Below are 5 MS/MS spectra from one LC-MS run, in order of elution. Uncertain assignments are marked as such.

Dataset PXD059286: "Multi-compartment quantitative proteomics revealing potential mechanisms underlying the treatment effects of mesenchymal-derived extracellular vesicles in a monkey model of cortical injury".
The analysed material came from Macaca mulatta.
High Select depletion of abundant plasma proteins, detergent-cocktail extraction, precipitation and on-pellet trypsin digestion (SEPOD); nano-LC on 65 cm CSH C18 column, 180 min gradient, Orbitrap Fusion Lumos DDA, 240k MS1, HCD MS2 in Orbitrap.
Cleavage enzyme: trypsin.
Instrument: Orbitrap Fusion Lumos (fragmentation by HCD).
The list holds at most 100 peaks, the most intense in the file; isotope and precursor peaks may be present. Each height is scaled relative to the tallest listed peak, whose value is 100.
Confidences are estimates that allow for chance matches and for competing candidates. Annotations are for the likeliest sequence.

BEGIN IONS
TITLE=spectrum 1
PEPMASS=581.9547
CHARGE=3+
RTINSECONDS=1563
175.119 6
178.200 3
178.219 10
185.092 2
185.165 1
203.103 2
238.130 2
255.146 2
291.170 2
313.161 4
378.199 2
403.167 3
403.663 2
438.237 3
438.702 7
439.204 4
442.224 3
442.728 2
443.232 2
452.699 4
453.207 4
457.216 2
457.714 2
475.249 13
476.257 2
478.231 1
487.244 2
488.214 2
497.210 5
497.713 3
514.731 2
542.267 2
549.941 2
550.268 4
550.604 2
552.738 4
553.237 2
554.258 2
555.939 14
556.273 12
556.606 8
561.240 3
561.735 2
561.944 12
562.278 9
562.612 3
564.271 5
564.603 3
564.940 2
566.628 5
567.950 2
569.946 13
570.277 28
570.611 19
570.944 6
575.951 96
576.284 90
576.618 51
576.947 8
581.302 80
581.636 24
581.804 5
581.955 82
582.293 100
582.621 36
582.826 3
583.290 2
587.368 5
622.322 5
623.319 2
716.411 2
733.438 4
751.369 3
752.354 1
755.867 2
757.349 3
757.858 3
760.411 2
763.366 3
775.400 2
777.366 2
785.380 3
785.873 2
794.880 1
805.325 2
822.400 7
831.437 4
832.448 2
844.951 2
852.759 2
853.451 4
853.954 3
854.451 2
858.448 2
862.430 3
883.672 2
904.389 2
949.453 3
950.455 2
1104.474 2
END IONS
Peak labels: no ion series assigned
First choice: no confident match

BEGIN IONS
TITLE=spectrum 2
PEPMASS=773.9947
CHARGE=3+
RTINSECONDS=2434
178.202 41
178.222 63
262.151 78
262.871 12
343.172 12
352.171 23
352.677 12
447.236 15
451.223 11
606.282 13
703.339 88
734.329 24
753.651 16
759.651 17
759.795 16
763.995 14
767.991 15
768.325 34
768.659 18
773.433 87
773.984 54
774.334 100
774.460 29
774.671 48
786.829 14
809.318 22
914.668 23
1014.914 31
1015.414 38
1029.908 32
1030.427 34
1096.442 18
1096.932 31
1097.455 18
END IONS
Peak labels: y2 (262.151); y7-H2O²⁺ (343.172); y7²⁺ (352.171); y6 (606.282); y7 (703.339); b13²⁺ (759.795); parent-H2O³⁺ (767.991); parent-NH3³⁺ (768.325); parent-NH3³⁺+i (768.659); b14²⁺ (809.318); y19²⁺ (1014.914); y19²⁺+i (1015.414); b19²⁺ (1029.908); y20²⁺ (1096.442)
First choice: KYTYNYEAESSSGVPGTADSR with a calcium ion in place of two protons (+37.947 Da) (unlocalised)
Estimated probability: 40%
Lower-ranked matches: anything else (60%)

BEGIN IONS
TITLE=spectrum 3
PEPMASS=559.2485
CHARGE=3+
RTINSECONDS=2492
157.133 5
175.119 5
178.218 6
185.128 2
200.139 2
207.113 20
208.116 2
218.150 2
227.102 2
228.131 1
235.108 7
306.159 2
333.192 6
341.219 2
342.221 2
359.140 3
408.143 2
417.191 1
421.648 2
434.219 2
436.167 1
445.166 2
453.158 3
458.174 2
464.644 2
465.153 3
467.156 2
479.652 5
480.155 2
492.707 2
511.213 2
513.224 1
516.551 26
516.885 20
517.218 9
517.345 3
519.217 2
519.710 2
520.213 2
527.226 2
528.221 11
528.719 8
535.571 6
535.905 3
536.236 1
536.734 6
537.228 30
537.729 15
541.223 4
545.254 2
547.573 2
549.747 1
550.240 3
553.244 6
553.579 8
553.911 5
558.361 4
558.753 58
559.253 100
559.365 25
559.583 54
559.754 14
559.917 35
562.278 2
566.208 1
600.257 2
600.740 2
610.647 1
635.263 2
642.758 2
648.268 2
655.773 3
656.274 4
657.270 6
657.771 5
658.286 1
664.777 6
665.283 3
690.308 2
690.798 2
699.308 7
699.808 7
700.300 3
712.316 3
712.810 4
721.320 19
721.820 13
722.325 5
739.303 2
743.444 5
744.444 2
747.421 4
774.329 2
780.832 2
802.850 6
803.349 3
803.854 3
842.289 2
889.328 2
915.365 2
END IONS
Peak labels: y3-NH3²⁺ (200.139); a2 (207.113); a2+i (208.116); b2 (235.108); y4 (517.345); y12³⁺ (535.571); y12³⁺+i (535.905); y12³⁺+2i (536.236); parent-H2O³⁺ (553.244); parent-NH3³⁺ (553.579); parent-NH3³⁺+i (553.911); parent³⁺ (559.253); parent³⁺+i (559.583); parent³⁺+2i (559.917); y9²⁺ (600.257); y10-H2O²⁺ (655.773); y10-H2O²⁺+i (656.274); y10²⁺ (664.777); y10²⁺+i (665.283); y11-H2O²⁺ (712.316); y11-NH3²⁺ (712.810); y11²⁺ (721.320); y11²⁺+i (721.820); y11²⁺+2i (722.325); y6 (743.444); y6+i (744.444); y12²⁺ (802.850); y12²⁺+i (803.349); y12²⁺+2i (803.854)
First choice: AYLEEEC[Carbamidomethyl]PETLRK + a calcium ion in place of two protons (+37.947 Da) (site open)
Estimated probability: 90%
Lower-ranked matches: none in contention

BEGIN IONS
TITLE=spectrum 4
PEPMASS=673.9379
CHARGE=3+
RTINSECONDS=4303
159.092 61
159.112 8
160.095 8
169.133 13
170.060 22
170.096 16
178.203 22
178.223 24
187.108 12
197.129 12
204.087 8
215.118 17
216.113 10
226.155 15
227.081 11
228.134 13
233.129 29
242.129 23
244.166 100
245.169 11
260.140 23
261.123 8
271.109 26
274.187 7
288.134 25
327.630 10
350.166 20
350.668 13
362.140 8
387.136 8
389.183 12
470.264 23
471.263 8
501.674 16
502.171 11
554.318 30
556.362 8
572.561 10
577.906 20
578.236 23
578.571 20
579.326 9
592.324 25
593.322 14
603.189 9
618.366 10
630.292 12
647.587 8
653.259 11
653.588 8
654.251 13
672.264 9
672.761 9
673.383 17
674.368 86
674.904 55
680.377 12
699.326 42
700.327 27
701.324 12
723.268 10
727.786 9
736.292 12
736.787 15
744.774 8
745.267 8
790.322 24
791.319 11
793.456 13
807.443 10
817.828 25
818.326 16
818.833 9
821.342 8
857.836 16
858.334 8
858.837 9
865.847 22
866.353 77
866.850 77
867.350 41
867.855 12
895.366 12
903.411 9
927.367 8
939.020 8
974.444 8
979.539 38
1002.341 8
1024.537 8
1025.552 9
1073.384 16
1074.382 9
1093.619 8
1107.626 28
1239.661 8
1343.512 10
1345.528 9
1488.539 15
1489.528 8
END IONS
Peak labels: imm. W (159.092); imm. W+i (160.095); y2-H2O (226.155); y2 (244.166); y2+i (245.169); a2 (260.140); b2 (288.134); y5²⁺ (327.630); internal PYQ (389.183); y5 (654.251); y12²⁺ (736.787); y14-H2O²⁺ (857.836); y14-H2O²⁺+i (858.334); y14-H2O²⁺+2i (858.837); y7 (927.367)
First choice: WTPYQGC[Carbamidomethyl]EALC[Carbamidomethyl]C[Carbamidomethyl]PEPK with an aluminium ion in place of three protons (+23.958 Da) (unlocalised)
Estimated probability: 90%
Lower-ranked matches: none in contention

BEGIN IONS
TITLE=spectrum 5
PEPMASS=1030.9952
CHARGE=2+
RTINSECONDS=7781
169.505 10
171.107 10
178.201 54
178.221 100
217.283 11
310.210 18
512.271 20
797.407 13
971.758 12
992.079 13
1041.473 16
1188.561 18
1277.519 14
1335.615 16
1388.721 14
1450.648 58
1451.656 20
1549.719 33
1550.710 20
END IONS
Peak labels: internal PVL (310.210); b5 (512.271); y6 (797.407); y8 (1041.473); y9 (1188.561); y10 (1335.615); y11 (1450.648); y11+i (1451.656); y12 (1549.719); y12+i (1550.710)
First choice: DSPVLVDFFEDTESYR[Methyl]K
Estimated probability: 30%
Lower-ranked matches: DSPVLVDFFEDTE[Methyl]SYRK (5%); anything else (65%)
The fragments leave the site open.